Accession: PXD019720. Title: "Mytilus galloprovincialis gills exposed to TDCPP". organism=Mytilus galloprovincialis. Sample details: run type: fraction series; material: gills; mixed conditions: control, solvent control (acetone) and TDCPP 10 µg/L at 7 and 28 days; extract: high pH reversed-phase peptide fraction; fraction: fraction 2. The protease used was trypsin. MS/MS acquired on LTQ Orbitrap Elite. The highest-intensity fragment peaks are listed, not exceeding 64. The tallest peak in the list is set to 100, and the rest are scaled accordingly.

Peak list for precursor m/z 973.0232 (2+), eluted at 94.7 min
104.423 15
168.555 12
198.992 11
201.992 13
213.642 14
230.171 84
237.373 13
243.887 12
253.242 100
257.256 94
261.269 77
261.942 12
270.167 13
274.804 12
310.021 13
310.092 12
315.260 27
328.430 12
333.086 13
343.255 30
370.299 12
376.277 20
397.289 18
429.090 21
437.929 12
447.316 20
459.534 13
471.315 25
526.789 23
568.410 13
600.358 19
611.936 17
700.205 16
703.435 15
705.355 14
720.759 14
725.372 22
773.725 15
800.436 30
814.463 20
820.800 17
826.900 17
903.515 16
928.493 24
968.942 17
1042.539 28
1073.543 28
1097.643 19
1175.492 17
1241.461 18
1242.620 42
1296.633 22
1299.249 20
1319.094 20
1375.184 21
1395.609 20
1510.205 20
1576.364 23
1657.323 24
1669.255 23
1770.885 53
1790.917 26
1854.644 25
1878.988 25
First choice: (+229.16)-LQEAEQNAEAANAK(+229.16), secure, 99%
Mods: a TMT 6/10/11-plex tag on the N-terminus and a TMT 6/10/11-plex tag on K14
Precursor error: +0.0 ppm
Backbone bonds with an ion: 9 of 13
Order not shown by the fragments: A4-E5, A8-E9, A10-N12
Assigned peaks: y1 376.277, y2 447.316, y5 703.435, y7 903.515, b1 343.255, b2 471.315, b3 600.358, b5 800.436, b6 928.493, b7 1042.539, b9 1242.620, y6-18 814.463, b10-17 1296.633, a1 315.260, whole tag 230.171